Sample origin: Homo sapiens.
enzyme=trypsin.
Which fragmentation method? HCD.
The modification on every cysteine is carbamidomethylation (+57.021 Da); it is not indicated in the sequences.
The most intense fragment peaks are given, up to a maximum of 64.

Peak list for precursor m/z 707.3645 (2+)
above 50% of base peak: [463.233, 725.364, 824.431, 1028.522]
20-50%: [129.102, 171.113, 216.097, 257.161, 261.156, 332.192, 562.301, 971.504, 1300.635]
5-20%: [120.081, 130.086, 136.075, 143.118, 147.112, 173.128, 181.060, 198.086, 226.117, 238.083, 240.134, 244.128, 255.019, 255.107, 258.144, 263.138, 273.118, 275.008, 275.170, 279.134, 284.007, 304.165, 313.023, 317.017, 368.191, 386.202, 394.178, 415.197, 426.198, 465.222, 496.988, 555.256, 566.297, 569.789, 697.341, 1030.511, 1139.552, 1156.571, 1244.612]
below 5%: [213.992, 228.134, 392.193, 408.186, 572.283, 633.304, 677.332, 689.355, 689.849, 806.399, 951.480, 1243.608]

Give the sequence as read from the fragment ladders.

The precursor ion (m/z 707.3645, charge 2+) has a neutral mass of 1412.714 Da.

From the C-terminus, the y series, with water plus one proton (19.018) as its origin:
y1 147.112: +128.094 = K
y2 261.156: +114.044 = N
y3 332.192: +71.036 = A
y4 463.233: +131.041 = M
y5 562.301: +99.068 = V
y6 725.364: +163.063 = Y
y7 824.431: +99.067 = V
y8 971.504: +147.073 = F
y9 1028.522: +57.018 = G
y10 1156.571: +128.049 = Q
y11 1243.608: +87.037 = S
y12 1300.635: +57.027 = G
From the last y ion to the whole peptide (MH+): 113.09 = L/I

b series, read from the N-terminus, starting from a proton (1.007):
b2 171.113: +170.106 = a gap, perhaps A + V, or G + L/I
b3 258.144: +87.031 = S
b4 386.202: +128.058 = Q
b? 689.355: +303.153 = a gap, perhaps F + R, or M(+15.99) + R
b? 951.480: +262.125 = a gap, perhaps V + Y

The matched peptide is LGSQGFVYVMANK, calculated mass 1412.712 Da. The mass differences alone cannot distinguish L from I.

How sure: 99%
Interpreted peaks: 1028.52 = y9, 725.36 = y6, 463.23 = y4, 824.43 = y7, 562.30 = y5, 332.19 = y3, 971.50 = y8, 171.11 = b2, 129.10 = y1-H2O, 261.16 = y2, 216.10 = int SQ, 1300.64 = y12, 147.11 = y1, 273.12 = int GSQ, 136.08 = Y immonium, 368.19 = b4-H2O, 198.09 = int SQ-H2O, 244.13 = y2-NH3, 255.11 = int GSQ-H2O, 120.08 = F immonium, 304.17 = int GFV, 258.14 = b3, 240.13 = b3-H2O, 1156.57 = y10, 386.20 = b4, 263.14 = int VY, 130.09 = y1-NH3, 143.12 = a2, 1244.61 = y11 isotope, 394.18 = int YVM, 1139.55 = y10-NH3, 426.20 = b5-NH3, 572.28 = b6-H2O, 951.48 = b9, 689.36 = b7, 1243.61 = y11